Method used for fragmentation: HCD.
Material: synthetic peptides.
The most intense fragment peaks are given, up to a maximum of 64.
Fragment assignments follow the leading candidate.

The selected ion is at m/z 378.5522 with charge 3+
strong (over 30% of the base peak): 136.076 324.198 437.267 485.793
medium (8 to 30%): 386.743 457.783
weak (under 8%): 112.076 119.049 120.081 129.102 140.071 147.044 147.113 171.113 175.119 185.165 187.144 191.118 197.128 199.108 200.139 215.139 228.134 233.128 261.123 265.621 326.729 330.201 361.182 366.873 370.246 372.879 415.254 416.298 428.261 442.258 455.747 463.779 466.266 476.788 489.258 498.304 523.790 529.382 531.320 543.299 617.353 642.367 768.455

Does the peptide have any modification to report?
No, none.

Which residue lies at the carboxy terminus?
Arginine, i.e. R.

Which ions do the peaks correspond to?
175.119 y1 +R | 330.201 y5²⁺ | 386.743 y6²⁺ +I | 437.267 y7²⁺ +T | 485.793 y8²⁺ +P | 324.198 y8³⁺ | 261.123 b2 +YP | 543.299 y4-NH3 | 642.367 y5-NH3 | 428.261 y7-H2O²⁺ | 476.788 y8-H2O²⁺ | 233.128 a2 | 372.879 prec-NH3³⁺ | 171.113 internal PT-CO | 187.144 internal TI-CO | 197.128 internal TI-H2O | 199.108 internal PT | 215.139 internal TI | 415.254 internal TIVT | 136.076 imm. Y

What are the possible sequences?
{"YPTIVTQRR": "almost certain"}